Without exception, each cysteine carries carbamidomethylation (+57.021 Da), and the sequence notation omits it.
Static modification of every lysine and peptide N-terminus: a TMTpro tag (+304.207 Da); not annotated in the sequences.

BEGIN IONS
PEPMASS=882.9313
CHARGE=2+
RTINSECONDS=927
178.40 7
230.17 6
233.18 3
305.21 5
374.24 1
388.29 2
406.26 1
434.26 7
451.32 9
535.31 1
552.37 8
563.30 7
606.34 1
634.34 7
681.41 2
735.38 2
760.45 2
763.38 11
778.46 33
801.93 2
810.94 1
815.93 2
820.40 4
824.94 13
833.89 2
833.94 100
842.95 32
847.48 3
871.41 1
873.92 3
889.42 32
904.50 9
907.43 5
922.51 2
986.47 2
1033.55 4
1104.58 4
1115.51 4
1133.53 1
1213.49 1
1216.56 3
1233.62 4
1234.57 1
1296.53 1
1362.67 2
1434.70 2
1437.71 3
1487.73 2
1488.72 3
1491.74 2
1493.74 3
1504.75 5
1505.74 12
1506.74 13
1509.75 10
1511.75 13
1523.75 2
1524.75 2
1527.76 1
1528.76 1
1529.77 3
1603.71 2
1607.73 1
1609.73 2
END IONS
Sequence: EEAEGS[Phospho]PETK
Probability correct: 0.99
Alternative assignments: none in contention
Molecular formula: C59[13C]14H120N13[15N]4O30P
Monoisotopic mass: 1763.8476 Da
Precursor error: +0.3 ppm
Explained intensity: 62%
Bond coverage: 9 of 9
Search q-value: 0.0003
From protein: Rho GTPase-activating protein 30 (ARHGAP30, Q7Z6I6)
Protein positions: 673-682
Observed mass: 1763.848 Da
Assigned peaks: 451.32 [y1+] | 552.37 [y2+] | 681.41 [y3+] | 778.46 [y4+] | 434.26 [b1+] | 563.30 [b2+] | 634.34 [b3+] | 763.38 [b4+] | 820.40 [b5+] | 1213.49 [b8+] | 760.45 [y4-H2O+] | 847.48 [y5-H3PO4+] | 904.50 [y6-H3PO4+] | 1033.55 [y7-H3PO4+] | 1104.58 [y8-H3PO4+] | 1233.62 [y9-H3PO4+] | 889.42 [b6-H3PO4+] | 986.47 [b7-H3PO4+] | 1115.51 [b8-H3PO4+] | 1216.56 [b9-H3PO4+] | 1296.53 [b9-H2O+] | 406.26 [a1+] | 535.31 [a2+] | 606.34 [a3+] | 735.38 [a4+] | 833.94 [p-H3PO4++] | 873.92 [p-H2O++] | 305.21 [cleaved tag]

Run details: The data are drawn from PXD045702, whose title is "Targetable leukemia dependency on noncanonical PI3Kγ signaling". Taxonomy: Homo sapiens. Peptides were generated by digestion with trypsin. Measured on Orbitrap Fusion Lumos (HCD).